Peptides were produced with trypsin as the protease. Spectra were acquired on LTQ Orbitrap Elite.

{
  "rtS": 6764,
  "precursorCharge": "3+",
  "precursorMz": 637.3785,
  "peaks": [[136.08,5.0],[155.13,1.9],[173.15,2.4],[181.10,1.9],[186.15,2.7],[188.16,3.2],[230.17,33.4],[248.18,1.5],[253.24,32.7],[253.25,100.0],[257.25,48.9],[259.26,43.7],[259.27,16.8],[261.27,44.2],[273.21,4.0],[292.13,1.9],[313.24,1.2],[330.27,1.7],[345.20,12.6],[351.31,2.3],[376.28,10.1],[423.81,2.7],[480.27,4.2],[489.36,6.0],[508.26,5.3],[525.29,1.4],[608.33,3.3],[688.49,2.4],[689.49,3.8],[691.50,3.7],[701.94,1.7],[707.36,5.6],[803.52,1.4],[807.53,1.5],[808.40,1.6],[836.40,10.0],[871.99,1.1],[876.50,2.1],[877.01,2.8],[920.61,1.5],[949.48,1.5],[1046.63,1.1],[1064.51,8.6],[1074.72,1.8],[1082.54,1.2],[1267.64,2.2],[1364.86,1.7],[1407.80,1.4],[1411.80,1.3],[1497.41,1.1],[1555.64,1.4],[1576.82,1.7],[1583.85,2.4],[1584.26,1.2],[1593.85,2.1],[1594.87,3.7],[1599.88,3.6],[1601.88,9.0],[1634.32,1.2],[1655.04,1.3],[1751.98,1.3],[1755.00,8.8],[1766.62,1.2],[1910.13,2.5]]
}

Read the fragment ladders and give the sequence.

Precursor (3+) at m/z 637.3785: neutral mass 1909.114 Da.

The y series is read from the C-terminus and starts from water plus a proton (19.018):
y1 376.28: +357.26 = K(+229.16)
y2 489.36: +113.08 = L/I
y? 1074.72: +585.36 = a gap, left open
Between the last y ion and the whole peptide (MH+): 835.40 = a gap, left open

The b ladder begins at 1.007 (a proton) and is read from the N-terminus:
b1 345.20: +344.19 = D with the terminal +229.16
b2 508.26: +163.06 = Y
b4 707.36: +199.10 = possibly A + Q
b5 836.40: +129.04 = E
b6 949.48: +113.08 = L/I
b7 1064.51: +115.03 = D
From the end of the b ladder to the whole peptide (MH+, less water): 827.60 = a gap, left open

Joining the ladders at b 1064.51 and y 489.36: 357.26 = K(+229.16)

So far the sequence reads [TMT6plex]-DY[gap 199.10]ELDK[TMT6plex]LK[TMT6plex], with masses in place of the unread parts. L stands for leucine or isoleucine, which have the same mass.

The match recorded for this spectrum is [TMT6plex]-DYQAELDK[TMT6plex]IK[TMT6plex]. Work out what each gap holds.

QA weighs 199.096, for the gap of 199.10.
Peptide mass: 1909.113 Da (calculated).

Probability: 0.99
Labelled peaks:
136.08 imm Y
230.17 intact tag
345.20 b1
376.28 y1
423.81 y3++
480.27 a2
489.36 y2
508.26 b2
608.33 a3
701.94 y8++
707.36 b4
808.40 a5
836.40 b5
949.48 b6
1064.51 b7
1074.72 y5
1910.13 precursor